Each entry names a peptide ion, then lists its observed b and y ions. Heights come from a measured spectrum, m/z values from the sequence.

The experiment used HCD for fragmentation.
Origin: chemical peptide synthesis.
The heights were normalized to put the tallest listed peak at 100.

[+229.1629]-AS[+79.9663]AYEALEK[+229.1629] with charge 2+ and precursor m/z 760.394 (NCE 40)
301.207 → 50 b1
376.276 → 100 y1
468.206 → 7 b2
505.318 → 34 y2
618.402 → 26 y3
689.440 → 31 y4
818.482 → 17 y5
831.349 → 3 b5
981.545 → 11 y6
1052.583 → 10 y7

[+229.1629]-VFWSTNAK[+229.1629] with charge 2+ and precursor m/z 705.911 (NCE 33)
329.239 → 100 b1
376.276 → 45 y1
447.313 → 20 y2
476.307 → 55 b2
561.356 → 15 y3
662.386 → 60 b3
749.418 → 70 b4
850.466 → 10 b5
935.515 → 45 y6
964.509 → 10 b6
1035.546 → 10 b7
1082.583 → 75 y7

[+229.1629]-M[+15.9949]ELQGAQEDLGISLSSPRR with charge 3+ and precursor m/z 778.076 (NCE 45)
175.119 → 100 y1
214.640 → 6 y3++
301.672 → 4 y5++
331.220 → 2 y2
358.214 → 5 y6++
377.206 → 13 b1
401.730 → 10 y7++
428.273 → 10 y3
458.272 → 5 y8++
486.783 → 7 y9++
506.248 → 44 b2
515.305 → 6 y4
543.325 → 31 y10++
600.838 → 3 y11++
602.337 → 16 y5
619.332 → 27 b3
715.421 → 8 y6
729.389 → 2 y13++
747.391 → 17 b4
764.908 → 1 y14++
793.418 → 5 y15++
802.453 → 20 y7
804.412 → 27 b5
857.448 → 2 y16++
875.449 → 15 b6
913.990 → 1 y17++
915.537 → 4 y8
972.559 → 12 y9
978.511 → 2 y18++
1003.508 → 2 b7
1085.643 → 8 y10
1200.670 → 2 y11
1247.578 → 3 b9

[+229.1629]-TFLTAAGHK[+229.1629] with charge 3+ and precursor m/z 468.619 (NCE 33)
257.171 → 100 y2++
285.682 → 54 y3++
321.200 → 31 y4++
331.218 → 8 b1
356.719 → 13 y5++
376.276 → 99 y1
407.243 → 6 y6++
463.785 → 2 y7++
478.286 → 40 b2
513.335 → 33 y2
514.790 → 4 b8++
537.319 → 2 y8++
570.356 → 57 y3
591.370 → 38 b3
641.393 → 24 y4
692.418 → 39 b4
712.430 → 12 y5
763.455 → 34 b5
813.478 → 4 y6
834.492 → 16 b6
891.514 → 24 b7